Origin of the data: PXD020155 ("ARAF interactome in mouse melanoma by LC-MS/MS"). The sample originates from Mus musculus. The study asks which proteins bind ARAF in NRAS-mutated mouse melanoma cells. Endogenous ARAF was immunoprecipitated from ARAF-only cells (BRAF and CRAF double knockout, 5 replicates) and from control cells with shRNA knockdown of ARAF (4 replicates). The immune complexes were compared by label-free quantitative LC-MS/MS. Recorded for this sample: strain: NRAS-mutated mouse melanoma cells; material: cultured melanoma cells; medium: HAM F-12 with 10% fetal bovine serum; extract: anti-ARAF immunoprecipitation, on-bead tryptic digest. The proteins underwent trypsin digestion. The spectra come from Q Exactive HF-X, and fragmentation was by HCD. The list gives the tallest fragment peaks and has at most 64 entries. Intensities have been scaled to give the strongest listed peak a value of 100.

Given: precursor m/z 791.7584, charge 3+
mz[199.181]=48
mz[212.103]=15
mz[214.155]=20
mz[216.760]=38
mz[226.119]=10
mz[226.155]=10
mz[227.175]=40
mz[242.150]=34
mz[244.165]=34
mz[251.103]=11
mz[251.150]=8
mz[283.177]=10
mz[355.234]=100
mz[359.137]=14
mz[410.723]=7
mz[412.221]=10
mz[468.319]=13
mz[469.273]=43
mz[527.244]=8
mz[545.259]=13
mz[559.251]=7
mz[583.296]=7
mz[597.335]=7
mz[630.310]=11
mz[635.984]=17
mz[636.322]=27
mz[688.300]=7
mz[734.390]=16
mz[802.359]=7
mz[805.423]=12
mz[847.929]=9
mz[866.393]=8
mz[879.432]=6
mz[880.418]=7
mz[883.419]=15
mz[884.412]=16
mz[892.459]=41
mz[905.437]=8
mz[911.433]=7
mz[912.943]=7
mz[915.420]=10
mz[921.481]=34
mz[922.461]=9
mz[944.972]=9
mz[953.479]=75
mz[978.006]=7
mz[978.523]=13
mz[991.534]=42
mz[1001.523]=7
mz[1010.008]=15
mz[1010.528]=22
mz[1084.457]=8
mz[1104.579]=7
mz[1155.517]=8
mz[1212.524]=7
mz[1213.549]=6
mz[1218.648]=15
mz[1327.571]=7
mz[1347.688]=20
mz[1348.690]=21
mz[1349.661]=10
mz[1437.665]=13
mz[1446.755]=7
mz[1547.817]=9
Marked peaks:
244.165 → y2
469.273 → y4
597.335 → y5
734.390 → y6
805.423 → y7
892.459 → y8
991.534 → y9
1218.648 → y11
1347.688 → y12
1446.755 → y13
1547.817 → y14
847.929 → y15++
953.479 → y17++
1010.008 → y18++
227.175 → b2
355.234 → b3
468.319 → b4
1001.523 → b18++
226.155 → y2-H2O
921.481 → y17-CH4SO++
944.972 → y17-NH3++
199.181 → a2
212.103 → int PN
214.155 → int LQ-CO
226.119 → int QP
242.150 → int LQ
359.137 → int PNM[+15.9949]
559.251 → int PNM[+15.9949]TV
688.300 → int PNM[+15.9949]TVE
1348.690 → y12 isotope
Assignment: LLQLPNM[+15.9949]TVENIVSAHQPQPK
Certainty: secure, 99%
PTMs: oxidation on M7
Calculated monoisotopic mass: 2372.2522 Da
Precursor mass error: +0.5 ppm
Bond coverage: 16 of 20
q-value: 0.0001
Source protein: Ubiquitin-associated protein 2 (Ubap2, Q91VX2)
Residues: 481-501
Neutral mass: 2372.253 Da
Stretches of unproven order: P5-N6, N11-I12, P20-K21